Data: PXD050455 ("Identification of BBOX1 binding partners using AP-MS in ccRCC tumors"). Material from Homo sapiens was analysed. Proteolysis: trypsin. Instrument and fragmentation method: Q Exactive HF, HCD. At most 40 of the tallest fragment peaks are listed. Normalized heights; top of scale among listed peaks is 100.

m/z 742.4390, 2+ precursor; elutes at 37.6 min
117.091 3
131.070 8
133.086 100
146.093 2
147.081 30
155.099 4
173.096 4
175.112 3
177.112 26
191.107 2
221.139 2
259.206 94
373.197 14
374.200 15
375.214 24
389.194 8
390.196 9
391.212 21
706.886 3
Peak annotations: no assignments
Peptide call: not identified
Measured neutral mass: 1482.863 Da